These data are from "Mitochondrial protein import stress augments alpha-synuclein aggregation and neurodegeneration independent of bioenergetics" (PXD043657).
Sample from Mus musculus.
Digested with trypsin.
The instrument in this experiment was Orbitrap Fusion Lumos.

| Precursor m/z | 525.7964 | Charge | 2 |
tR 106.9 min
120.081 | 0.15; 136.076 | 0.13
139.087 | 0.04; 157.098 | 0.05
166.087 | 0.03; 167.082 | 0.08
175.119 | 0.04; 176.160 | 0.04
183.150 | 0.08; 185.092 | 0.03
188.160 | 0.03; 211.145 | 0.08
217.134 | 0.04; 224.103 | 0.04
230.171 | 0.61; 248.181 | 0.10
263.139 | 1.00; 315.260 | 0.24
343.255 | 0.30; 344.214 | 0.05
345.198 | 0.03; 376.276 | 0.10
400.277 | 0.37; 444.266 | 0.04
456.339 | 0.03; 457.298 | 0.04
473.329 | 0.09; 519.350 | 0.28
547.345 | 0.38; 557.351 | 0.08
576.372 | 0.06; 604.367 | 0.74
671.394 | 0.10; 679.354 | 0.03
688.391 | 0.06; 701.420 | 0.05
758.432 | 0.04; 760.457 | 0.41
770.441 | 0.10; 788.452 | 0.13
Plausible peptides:
* [TMT6plex]-IGFGPSPF (99%)
Molecular formula: C49[13C]4H76N9[15N]O12
Calculated mass: 1049.5749 Da
Error: +3.2 ppm
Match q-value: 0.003
Source protein: Neurofilament heavy polypeptide (Nefh, P19246)
Organism: Mus musculus
Measured neutral mass: 1049.578 Da
Peak labels:
263.139	y(2)
604.367	b(4)
230.171	cleaved tag
760.457	a(6)
547.345	b(3)
400.277	b(2)
343.255	b(1)
519.350	a(3)
315.260	a(1)
120.081	immonium F
788.452	b(6)
770.441	b(6)-H2O
167.082	int(PS-H2O)
576.372	a(4)
701.420	b(5)
157.098	int(PS-CO)
166.087	y(1)
185.092	int(PS)